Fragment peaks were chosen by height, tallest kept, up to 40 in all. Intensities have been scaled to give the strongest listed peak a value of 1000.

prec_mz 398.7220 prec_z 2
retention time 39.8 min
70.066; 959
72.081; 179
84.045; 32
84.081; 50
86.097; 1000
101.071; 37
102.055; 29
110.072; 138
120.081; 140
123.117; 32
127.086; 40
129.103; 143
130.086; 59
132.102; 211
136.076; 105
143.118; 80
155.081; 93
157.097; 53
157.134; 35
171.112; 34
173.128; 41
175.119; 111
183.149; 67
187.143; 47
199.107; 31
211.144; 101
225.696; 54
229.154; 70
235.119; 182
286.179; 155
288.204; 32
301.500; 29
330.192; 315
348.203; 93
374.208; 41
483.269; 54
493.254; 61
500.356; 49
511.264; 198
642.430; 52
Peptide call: HPLYPGL (confidence 0.80)
Precursor neutral mass: 795.429 Da
Marked peaks:
132.102  y1+
286.179  y3+
235.119  b2+
348.203  b3+
511.264  b4+
171.112  y2-H2O+
330.192  b3-H2O+
493.254  b4-H2O+
483.269  a4+
127.086  internal PG-CO
155.081  internal PG
183.149  internal PL-CO
211.144  internal PL
374.208  internal PLY
70.066  immonium P
86.097  immonium L/I
110.072  immonium H
136.076  immonium Y

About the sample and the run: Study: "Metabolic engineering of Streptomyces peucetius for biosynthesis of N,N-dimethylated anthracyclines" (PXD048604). Source organism: Streptomyces peucetius subsp. caesius. The proteins were cleaved with trypsin. Peptides were fragmented with HCD and the spectra were recorded on Q Exactive HF.